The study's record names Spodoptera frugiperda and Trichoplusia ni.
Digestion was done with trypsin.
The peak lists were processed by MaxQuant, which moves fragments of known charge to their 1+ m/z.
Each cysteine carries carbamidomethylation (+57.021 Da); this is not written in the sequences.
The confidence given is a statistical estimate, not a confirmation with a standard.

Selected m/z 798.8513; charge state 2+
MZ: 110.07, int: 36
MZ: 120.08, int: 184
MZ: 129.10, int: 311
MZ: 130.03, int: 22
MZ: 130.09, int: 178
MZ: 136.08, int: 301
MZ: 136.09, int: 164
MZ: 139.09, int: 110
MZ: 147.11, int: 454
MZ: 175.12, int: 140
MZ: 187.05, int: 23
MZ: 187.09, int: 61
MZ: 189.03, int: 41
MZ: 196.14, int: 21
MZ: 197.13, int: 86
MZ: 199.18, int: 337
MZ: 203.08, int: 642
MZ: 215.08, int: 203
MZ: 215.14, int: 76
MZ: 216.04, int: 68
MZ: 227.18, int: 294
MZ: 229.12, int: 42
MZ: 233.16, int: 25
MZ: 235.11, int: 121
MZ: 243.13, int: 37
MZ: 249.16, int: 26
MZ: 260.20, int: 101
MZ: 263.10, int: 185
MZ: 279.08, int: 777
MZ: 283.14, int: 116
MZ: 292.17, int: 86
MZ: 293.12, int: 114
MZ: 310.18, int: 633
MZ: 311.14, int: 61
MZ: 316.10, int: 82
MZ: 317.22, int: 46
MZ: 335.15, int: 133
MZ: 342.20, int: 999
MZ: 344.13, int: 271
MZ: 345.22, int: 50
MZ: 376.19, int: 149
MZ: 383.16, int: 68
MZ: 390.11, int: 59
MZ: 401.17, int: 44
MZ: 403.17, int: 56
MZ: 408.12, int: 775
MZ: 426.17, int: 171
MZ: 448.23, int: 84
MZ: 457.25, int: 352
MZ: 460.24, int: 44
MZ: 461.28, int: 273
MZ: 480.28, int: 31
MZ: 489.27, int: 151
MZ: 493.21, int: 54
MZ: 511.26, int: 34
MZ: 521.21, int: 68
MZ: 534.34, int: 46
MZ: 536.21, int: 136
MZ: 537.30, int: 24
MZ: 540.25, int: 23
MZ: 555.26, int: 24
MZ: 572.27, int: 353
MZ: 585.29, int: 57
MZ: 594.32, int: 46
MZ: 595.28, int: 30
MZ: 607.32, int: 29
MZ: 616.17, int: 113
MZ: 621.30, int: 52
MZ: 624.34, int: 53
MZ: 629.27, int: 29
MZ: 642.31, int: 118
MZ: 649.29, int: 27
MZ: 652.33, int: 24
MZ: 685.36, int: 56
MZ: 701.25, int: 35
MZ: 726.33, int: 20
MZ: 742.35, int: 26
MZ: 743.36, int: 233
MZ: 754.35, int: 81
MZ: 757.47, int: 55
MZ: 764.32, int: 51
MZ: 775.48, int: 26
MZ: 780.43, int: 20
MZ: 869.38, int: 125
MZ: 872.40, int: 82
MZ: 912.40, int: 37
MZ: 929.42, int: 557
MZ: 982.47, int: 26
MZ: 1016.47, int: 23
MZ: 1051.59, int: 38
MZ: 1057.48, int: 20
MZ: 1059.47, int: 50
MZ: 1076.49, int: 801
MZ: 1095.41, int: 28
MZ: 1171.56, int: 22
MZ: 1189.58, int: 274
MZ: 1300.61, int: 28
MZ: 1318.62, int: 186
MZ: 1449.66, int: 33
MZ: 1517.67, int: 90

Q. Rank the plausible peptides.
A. M[Oxidation]MEIFGETGHLCR
Certainty: 85%
Other contenders: MM[Oxidation]EIFGETGHLCR (15%)

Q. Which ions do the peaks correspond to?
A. {"110.07": "immonium H", "120.08": "immonium F", "175.12": "y1", "215.08": "b2-CH4SO", "279.08": "b2", "335.15": "y2", "344.13": "b3-CH4SO", "390.11": "b3-H2O", "408.12": "b3", "448.23": "y3", "493.21": "a4", "521.21": "b4", "585.29": "y4", "642.31": "y5", "726.33": "y6-NH3", "743.36": "y6", "872.40": "y7", "912.40": "y8-NH3", "929.42": "y8", "1059.47": "y9-NH3", "1076.49": "y9", "1171.56": "y10-H2O", "1189.58": "y10", "1300.61": "y11-H2O", "1318.62": "y11", "1449.66": "y12"}

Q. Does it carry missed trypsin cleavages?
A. Zero.